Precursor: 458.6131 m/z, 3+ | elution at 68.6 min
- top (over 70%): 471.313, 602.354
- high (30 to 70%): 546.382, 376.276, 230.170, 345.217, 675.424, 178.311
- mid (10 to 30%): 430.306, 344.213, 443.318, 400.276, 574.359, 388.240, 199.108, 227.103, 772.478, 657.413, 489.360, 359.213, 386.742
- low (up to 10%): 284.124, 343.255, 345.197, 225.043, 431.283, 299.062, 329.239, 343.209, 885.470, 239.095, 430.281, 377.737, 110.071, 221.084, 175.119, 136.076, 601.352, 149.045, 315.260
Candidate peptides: {"[TMT6plex]-LGAMPEGLK[TMT6plex]": "secure"}
Mods: a TMT 6/10/11-plex tag on the N-terminus and a TMT 6/10/11-plex tag on K9; Formula: C56[13C]8H110N12[15N]2O16S; Theoretical neutral mass: 1372.8154 Da; Explained intensity: 71%; Backbone bonds with an ion: 8 of 8; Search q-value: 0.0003; Observed mass: 1372.817 Da
Fragment annotation: y1 376.276; y2 489.360; y3 546.382; y4 675.424; y5 772.478; y5++ 386.742; b1 343.255; b2 400.276; b3 471.313; b4 602.354; b7 885.470; y4-H2O 657.413; y5-H2O++ 377.737; a1 315.260; a3 443.318; a4 574.359; int(PE-CO) 199.108; int(PE) 227.103; int(PEG) 284.124; intact tag 230.170

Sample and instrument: Organism: Arabidopsis thaliana. Sample details: strain: Col-4; material: seedlings; genotype: wild type; medium: half-strength Murashige and Skoog, 1% sucrose, agar; fraction: 5. Proteolytic enzyme: trypsin. Acquisition details: instrument Orbitrap Fusion Lumos, fragmentation HCD.